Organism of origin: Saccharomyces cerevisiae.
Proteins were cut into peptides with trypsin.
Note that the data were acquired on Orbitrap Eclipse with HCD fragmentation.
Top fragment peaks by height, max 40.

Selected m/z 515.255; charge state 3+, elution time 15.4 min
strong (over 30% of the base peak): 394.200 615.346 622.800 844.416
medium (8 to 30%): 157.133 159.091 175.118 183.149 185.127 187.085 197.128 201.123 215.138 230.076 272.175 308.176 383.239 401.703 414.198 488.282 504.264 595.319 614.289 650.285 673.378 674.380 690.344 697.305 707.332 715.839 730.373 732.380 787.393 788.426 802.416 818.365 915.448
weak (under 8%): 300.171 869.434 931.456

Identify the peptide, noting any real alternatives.
LWNNFHHPDHVK [very strong]

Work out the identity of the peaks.
  159.09 immonium W
  272.18 a2
  300.17 b2
  383.24 y3
  595.32 y5
  614.29 y10-17^2+
  622.80 y10^2+
  707.33 y11-17^2+
  715.84 y11^2+
  732.38 y6
  869.43 y7

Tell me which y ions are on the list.
y3, y5, y6, y7, y10 and y11.